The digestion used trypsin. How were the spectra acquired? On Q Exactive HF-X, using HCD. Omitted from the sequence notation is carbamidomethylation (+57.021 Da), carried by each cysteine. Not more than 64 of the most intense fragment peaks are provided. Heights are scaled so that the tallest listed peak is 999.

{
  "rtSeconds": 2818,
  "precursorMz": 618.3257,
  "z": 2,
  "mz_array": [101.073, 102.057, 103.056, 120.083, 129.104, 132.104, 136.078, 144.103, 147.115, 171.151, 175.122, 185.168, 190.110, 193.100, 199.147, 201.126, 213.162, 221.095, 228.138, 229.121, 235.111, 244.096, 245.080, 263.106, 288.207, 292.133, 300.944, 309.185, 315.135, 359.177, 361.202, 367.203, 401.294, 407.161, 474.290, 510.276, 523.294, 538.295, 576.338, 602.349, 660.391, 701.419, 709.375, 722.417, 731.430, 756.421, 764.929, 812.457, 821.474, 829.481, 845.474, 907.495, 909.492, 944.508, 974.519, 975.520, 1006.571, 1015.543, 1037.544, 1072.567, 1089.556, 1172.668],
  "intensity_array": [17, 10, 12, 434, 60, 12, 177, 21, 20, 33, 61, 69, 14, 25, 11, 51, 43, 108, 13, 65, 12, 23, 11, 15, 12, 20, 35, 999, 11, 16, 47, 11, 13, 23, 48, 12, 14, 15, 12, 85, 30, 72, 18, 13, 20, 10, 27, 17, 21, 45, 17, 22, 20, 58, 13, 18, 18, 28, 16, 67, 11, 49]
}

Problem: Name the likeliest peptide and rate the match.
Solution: YGADQVQLWR (prob. 0.90)

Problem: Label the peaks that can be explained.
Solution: 136.078 (imm Y) | 221.095 (b2) | 602.349 (y4) | 701.419 (y5) | 1072.567 (y9) | 175.122 (y1) | 944.508 (y7) | 474.290 (y3) | 361.202 (y2) | 829.481 (y6) | 1015.543 (y8) | 193.100 (a2) | 244.096 (internal GAD) | 407.161 (b4) | 292.133 (b3) | 101.073 (imm Q) | 812.457 (y6-NH3) | 315.135 (internal ADQ)
Another precursor seems to contribute: FDENACVIIR, 2+, precursor 618.82. Ions: 263.106 (b2) | 288.207 (y2) | 401.294 (y3) | 660.391 (y5) | 731.430 (y6) | 845.474 (y7) | 974.519 (y8) | 1089.556 (y9)